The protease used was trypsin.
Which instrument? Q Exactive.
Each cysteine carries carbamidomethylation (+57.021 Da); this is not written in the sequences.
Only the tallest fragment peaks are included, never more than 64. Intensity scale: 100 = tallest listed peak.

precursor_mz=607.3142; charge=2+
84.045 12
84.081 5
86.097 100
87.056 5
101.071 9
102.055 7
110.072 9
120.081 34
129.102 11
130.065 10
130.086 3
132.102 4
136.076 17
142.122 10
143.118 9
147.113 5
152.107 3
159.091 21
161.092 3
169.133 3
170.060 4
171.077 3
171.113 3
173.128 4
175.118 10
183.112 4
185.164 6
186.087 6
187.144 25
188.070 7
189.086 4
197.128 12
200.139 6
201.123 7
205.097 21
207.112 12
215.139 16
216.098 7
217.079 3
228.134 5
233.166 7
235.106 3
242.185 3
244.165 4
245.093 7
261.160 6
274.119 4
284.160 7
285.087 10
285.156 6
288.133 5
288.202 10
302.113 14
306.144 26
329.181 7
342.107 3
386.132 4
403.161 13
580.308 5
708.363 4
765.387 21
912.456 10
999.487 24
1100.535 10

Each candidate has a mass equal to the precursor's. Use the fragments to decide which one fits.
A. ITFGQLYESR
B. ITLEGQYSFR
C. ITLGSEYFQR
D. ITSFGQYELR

D. b and y ions with a match: 4 for A, 4 for B, 4 for C and 9 for D.

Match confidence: firm, 99%
Annotated peaks: 175.118 = y1 +R, 288.202 = y2 +L, 580.308 = y4 +YE, 708.363 = y5 +Q, 765.387 = y6 +G, 912.456 = y7 +F, 999.487 = y8 +S, 1100.535 = y9 +T, 215.139 = b2 +IT, 197.128 = b2-H2O, 284.160 = b3-H2O, 187.144 = a2, 161.092 = TS-CO internal, 171.077 = TS-H2O internal, 186.087 = GQ internal, 189.086 = TS internal, 205.097 = FG internal, 207.112 = SF-CO internal, 235.106 = SF internal, 84.045 = Imm-E-H2O, 86.097 = Imm-L/I, 101.071 = Imm-Q, 102.055 = Imm-E, 120.081 = Imm-F, 136.076 = Imm-Y